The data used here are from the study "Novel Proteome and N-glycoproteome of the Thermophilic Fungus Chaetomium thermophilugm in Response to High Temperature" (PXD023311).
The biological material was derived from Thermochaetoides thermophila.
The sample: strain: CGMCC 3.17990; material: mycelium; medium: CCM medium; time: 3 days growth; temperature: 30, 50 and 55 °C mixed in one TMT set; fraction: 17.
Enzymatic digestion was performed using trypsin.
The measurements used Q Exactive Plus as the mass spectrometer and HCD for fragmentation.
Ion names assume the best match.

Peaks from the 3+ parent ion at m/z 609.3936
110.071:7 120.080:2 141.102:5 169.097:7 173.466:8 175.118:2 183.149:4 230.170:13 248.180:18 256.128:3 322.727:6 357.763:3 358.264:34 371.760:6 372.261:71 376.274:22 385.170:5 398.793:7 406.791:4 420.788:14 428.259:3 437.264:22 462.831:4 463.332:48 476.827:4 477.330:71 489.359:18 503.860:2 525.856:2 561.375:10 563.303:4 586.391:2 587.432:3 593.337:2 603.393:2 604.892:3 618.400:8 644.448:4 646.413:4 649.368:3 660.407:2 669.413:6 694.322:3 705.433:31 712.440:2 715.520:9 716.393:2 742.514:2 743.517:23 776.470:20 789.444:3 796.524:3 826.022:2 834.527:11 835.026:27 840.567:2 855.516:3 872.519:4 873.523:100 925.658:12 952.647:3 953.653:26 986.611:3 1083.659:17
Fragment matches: 141.10 -> PA-CO internal, 169.10 -> PA internal, 230.17 -> cleaved tag, 256.13 -> PAS internal, 322.73 -> b2++, 358.26 -> y1-H2O, 372.26 -> b3++, 376.27 -> y1, 385.17 -> PASE internal, 420.79 -> b4++, 428.26 -> y6-H2O++, 437.26 -> y6++, 477.33 -> b5++, 489.36 -> y2, 525.86 -> b6++, 561.38 -> b7++, 587.43 -> b1, 603.39 -> precursor-H2O+++, 604.89 -> b8++, 618.40 -> y3, 644.45 -> b2, 660.41 -> b9-H2O++, 669.41 -> b9++, 705.43 -> y4, 715.52 -> a3, 743.52 -> b3, 776.47 -> y5, 840.57 -> b4, 855.52 -> y6-H2O, 873.52 -> y6, 925.66 -> a5, 953.65 -> b5, 986.61 -> y7, 1083.66 -> y8
Rank 1: [+229.1629]-K[+229.1629]GVPIPASEIK[+229.1629]
Confidence: 99%
PTMs: a TMT 6/10/11-plex tag on the N-terminus, a TMT 6/10/11-plex tag on K1 and a TMT 6/10/11-plex tag on K11
Elemental formula: C76[13C]12H151N16[15N]3O21
Protein's organism: Chaetomium thermophilum
Measured neutral mass: 1825.159 Da